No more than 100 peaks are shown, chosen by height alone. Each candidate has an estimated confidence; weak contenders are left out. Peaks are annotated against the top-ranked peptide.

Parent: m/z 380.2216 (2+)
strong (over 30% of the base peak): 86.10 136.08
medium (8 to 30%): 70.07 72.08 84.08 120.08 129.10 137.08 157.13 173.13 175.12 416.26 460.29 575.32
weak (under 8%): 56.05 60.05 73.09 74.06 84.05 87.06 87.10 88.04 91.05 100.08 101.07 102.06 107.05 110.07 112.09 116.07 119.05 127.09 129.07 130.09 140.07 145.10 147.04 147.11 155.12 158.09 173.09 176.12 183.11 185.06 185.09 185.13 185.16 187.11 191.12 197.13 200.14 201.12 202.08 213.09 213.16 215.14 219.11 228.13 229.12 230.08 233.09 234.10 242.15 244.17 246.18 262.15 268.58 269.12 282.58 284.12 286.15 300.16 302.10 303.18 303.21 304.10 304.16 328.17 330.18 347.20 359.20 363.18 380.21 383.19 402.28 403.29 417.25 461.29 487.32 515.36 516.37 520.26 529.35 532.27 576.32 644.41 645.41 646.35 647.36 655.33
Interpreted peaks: 175.12 y1 +R, 347.20 y3 +TA, 460.29 y4 +L, 575.32 y5 +D, 646.35 y6 +A, 185.13 b2 +LA, 300.16 b3 +D, 158.09 y1-NH3, 330.18 y3-NH3, 157.13 a2, 74.06 imm. T, 86.10 imm. L/I, 88.04 imm. D, 112.09 imm. R-NH3, 87.10 imm. L/I+i, 176.12 y1+i, 461.29 y4+i, 576.32 y5+i, 647.36 y6+i
Best candidate: LADLTAR (prob. 95%)
Formula: C32H58N10O11
Explained intensity: 41%
Bond coverage: 5 of 6
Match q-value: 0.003
From protein: Hypoxia up-regulated protein 1 (DPMN_127647, A0A9D4GY04)
Protein positions: 718-724
Organism: Dreissena polymorpha
Observed mass: 758.429 Da

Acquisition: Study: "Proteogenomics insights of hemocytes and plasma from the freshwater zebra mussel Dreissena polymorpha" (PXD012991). Origin (species): Dreissena polymorpha. The digest was prepared with trypsin. The peptides were measured on Q Exactive.